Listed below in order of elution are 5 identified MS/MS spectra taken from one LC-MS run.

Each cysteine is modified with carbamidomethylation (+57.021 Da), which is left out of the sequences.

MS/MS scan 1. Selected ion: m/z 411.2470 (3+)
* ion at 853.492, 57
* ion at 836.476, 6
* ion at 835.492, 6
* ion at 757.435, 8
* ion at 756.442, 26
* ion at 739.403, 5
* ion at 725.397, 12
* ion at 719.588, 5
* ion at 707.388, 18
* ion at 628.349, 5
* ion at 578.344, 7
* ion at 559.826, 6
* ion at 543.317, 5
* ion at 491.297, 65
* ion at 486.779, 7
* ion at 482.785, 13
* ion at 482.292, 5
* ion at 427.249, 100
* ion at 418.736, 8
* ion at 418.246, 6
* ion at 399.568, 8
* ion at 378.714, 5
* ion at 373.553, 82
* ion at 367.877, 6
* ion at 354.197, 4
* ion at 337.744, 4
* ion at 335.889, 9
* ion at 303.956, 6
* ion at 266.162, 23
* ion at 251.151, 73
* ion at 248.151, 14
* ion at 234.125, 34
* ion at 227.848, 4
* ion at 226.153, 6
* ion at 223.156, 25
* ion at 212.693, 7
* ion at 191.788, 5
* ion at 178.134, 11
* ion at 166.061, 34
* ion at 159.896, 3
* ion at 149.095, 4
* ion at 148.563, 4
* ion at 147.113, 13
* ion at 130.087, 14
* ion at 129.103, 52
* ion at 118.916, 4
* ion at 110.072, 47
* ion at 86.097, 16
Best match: LHKPPRVQEK - 99%
Modifications: none | Precursor mass error: -0.4 ppm | Explained intensity: 74% | Observed mass: 1230.719 Da
Peak labels: 86.10 [Imm-L/I]; 110.07 [Imm-H]; 129.10 [y1-H2O]; 130.09 [y1-NH3]; 147.11 [y1]; 223.16 [a2]; 251.15 [b2]; 266.16 [int(HK)]; 373.55 [y9^3]; 418.25 [y7-H2O^2]; 418.74 [y7-NH3^2]; 427.25 [y7^2]; 482.29 [y8-H2O^2]; 482.79 [y8-NH3^2]; 491.30 [y8^2]; 543.32 [b9^2]; 559.83 [y9^2]; 578.34 [int(PPRVQ)]; 707.39 [int(PPRVQE)]; 756.44 [y6]; 853.49 [y7]

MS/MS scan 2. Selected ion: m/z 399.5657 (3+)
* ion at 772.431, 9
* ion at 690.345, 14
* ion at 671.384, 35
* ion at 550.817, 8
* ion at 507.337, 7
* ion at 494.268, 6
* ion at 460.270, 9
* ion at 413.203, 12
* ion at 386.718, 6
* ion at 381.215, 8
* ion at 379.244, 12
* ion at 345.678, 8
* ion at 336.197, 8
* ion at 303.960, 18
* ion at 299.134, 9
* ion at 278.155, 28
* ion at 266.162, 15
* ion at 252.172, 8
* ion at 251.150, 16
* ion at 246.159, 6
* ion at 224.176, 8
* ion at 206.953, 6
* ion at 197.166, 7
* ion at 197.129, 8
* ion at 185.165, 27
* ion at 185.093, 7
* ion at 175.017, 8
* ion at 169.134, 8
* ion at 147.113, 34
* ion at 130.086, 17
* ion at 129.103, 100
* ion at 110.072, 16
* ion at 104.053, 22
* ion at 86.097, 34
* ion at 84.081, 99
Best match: KLHKPVTDMK - 90%
Modifications: none | Precursor mass error: +0.5 ppm | Explained intensity: 65% | Observed mass: 1195.675 Da
Peak labels: 84.08 [Imm-K-NH3]; 86.10 [Imm-L/I]; 104.05 [Imm-M]; 110.07 [Imm-H]; 129.10 [y1-H2O]; 130.09 [y1-NH3]; 147.11 [y1]; 224.18 [b2-H2O]; 278.16 [y2]; 345.68 [y6^2]; 379.24 [b3]; 413.20 [int(PVTD)]; 460.27 [b8^2]; 507.34 [b4]; 690.35 [y6]

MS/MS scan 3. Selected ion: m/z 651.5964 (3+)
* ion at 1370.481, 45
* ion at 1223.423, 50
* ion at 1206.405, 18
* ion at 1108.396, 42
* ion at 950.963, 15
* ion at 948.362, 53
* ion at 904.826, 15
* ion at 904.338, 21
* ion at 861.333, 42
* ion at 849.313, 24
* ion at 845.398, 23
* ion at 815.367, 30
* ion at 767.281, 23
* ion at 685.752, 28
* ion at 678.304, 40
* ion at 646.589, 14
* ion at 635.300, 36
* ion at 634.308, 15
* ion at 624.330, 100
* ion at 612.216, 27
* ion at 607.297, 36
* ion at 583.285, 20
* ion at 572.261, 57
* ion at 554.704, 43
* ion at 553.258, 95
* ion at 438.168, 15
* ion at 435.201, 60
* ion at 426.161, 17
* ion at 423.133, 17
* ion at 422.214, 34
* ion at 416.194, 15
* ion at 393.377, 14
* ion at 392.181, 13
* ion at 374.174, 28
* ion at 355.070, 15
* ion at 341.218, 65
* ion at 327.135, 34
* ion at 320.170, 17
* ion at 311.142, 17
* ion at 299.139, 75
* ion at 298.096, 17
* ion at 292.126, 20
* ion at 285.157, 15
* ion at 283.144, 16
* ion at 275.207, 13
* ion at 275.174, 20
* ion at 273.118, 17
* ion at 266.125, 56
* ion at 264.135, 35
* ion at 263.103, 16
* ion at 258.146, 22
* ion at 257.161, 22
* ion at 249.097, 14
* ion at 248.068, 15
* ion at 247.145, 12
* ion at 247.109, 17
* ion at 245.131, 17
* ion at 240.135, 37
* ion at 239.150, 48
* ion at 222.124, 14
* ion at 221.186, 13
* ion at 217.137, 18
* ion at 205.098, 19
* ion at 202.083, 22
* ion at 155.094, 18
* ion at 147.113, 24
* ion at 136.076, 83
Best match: KQYYFDCSCEHCQK - 99%
Modifications: only the fixed ones | Precursor mass error: +1.1 ppm | Explained intensity: 49% | Observed mass: 1951.767 Da
Peak labels: 136.08 [Imm-Y]; 147.11 [y1]; 239.15 [b2-H2O]; 240.14 [b2-NH3]; 248.07 [int(CS)]; 257.16 [b2]; 258.15 [y2-NH3]; 263.10 [int(FD)]; 275.17 [y2]; 283.14 [b4-H2O^2]; 298.10 [int(HC)]; 299.14 [int(YY-CO)]; 327.14 [int(YY)]; 423.13 [int(FDC)]; 435.20 [y3]; 554.70 [y8^2]; 572.26 [y4]; 583.29 [b4]; 612.22 [y9^2]; 685.75 [y10^2]; 767.28 [y11^2]; 861.33 [y6]; 904.34 [y13-NH3^2]; 948.36 [y7]; 1108.40 [y8]; 1206.41 [y9-NH3]; 1223.42 [y9]; 1370.48 [y10]

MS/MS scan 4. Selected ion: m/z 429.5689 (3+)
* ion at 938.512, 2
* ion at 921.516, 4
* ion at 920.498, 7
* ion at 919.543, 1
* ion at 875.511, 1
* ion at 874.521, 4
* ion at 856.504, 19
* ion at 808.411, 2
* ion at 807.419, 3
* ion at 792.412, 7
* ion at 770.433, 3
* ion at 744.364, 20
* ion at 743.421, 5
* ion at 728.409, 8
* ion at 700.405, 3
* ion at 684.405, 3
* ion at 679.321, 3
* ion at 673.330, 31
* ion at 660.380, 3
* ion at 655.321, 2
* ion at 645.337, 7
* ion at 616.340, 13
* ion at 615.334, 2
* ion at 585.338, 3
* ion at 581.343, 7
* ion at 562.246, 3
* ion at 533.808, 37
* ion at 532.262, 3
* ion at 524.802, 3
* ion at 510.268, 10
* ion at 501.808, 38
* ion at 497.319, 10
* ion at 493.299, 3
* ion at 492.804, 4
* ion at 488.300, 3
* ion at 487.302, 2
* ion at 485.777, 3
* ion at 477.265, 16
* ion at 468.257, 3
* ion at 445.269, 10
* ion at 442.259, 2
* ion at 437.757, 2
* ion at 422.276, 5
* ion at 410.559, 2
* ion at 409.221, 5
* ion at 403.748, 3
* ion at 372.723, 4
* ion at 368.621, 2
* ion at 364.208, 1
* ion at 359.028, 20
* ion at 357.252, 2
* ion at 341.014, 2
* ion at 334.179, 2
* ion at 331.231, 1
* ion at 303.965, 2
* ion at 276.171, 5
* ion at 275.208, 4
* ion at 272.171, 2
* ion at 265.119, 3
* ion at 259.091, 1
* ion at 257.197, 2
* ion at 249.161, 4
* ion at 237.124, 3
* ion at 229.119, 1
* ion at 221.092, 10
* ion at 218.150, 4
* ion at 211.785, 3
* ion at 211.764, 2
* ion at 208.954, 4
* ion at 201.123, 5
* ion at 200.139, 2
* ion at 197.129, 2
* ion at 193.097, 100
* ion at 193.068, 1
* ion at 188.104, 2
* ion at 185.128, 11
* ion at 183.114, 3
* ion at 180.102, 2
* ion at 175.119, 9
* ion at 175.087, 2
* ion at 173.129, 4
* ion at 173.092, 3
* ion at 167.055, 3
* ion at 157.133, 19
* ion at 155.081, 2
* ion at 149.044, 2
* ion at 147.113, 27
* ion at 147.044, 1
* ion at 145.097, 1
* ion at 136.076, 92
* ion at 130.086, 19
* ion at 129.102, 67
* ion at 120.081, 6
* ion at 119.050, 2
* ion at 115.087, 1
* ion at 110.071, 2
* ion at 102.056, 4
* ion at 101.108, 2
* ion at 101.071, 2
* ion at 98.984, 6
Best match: GYLM[Oxidation]RVEFKK - 99%
Modifications: oxidation on M4 | Precursor mass error: -0.3 ppm | Explained intensity: 57% | Observed mass: 1285.685 Da
Peak labels: 101.11 [Imm-K]; 102.06 [Imm-E]; 120.08 [Imm-F]; 129.10 [y1-H2O]; 130.09 [y1-NH3]; 136.08 [Imm-Y]; 147.11 [y1]; 193.10 [a2]; 201.12 [int(VE-CO)]; 221.09 [b2]; 229.12 [int(VE)]; 257.20 [y2-H2O]; 275.21 [y2]; 276.17 [int(FK)]; 334.18 [b3]; 403.75 [y6^2]; 410.56 [y9^3]; 422.28 [y3]; 445.27 [y7-CH4SO^2]; 468.26 [y7-H2O^2]; 477.27 [y7^2]; 501.81 [y8-CH4SO^2]; 524.80 [y8-H2O^2]; 533.81 [y8^2]; 615.33 [y9^2]

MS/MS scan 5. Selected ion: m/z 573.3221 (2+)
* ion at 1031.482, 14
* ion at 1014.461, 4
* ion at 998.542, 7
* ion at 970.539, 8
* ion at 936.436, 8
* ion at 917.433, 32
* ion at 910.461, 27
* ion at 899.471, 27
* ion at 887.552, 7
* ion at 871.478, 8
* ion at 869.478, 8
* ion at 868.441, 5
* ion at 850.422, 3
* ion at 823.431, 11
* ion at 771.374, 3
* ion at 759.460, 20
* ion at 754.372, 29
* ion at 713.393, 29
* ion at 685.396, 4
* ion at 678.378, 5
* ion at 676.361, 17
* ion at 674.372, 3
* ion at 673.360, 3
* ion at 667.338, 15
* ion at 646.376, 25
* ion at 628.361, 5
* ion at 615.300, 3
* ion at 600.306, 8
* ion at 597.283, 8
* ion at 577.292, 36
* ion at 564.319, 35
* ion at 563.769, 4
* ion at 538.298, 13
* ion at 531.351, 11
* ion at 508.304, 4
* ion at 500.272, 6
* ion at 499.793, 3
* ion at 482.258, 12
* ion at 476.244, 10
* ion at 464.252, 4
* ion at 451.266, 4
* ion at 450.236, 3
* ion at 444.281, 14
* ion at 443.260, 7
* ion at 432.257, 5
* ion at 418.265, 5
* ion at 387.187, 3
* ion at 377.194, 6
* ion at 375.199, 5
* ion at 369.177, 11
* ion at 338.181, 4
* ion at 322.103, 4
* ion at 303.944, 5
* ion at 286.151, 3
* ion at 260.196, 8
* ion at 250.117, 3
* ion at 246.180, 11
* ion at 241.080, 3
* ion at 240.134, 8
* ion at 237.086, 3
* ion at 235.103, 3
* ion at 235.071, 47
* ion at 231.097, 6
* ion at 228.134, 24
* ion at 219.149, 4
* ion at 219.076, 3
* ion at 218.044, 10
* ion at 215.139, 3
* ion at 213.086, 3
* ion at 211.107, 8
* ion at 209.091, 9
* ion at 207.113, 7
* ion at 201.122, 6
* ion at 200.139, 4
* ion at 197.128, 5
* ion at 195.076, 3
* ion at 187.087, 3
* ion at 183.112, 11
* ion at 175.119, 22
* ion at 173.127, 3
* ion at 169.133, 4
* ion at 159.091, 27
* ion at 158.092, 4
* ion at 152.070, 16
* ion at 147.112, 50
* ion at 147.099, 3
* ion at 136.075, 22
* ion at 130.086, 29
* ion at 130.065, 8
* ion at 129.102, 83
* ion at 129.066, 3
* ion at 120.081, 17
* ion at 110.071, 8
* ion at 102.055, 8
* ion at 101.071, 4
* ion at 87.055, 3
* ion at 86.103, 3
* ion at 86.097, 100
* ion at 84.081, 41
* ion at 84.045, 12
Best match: EEKIDLSAIK - 99%
Modifications: none | Precursor mass error: -3.8 ppm | Explained intensity: 42% | Observed mass: 1144.630 Da
Peak labels: 84.05 [Imm-E-H2O]; 84.08 [Imm-K-NH3]; 86.10 [Imm-L/I]; 102.06 [a1]; 129.10 [y1-H2O]; 130.09 [y1-NH3]; 147.11 [y1]; 231.10 [a2]; 241.08 [b2-H2O]; 260.20 [y2]; 369.18 [b3-H2O]; 387.19 [b3]; 418.27 [y4]; 444.28 [y8^2]; 482.26 [b4-H2O]; 499.79 [y9-H2O^2]; 500.27 [b4]; 531.35 [y5]; 564.32 [prec-H2O^2]; 597.28 [b5-H2O]; 615.30 [b5]; 628.36 [y6-H2O]; 646.38 [y6]; 759.46 [y7]; 868.44 [b8-H2O]; 887.55 [y8]
Apparently also in the isolation window: INYSESLYR/2 at m/z 572.79, with 175.12 [y1]; 228.13 [b2]; 338.18 [y2]; 451.27 [y3]; 538.30 [y4]; 667.34 [y5]; 754.37 [y6]; 917.43 [y7]; 1031.48 [y8]

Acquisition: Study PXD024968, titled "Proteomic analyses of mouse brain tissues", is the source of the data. Source organism: Mus musculus. Tissue proteins run briefly into an SDS-PAGE gel, single band excised, trypsin digested; label-free shotgun LC-MS/MS on a Q Exactive HF; Mascot search against mouse SwissProt. Protein digestion was performed with trypsin. MS instrument: Q Exactive HF | fragmentation: HCD.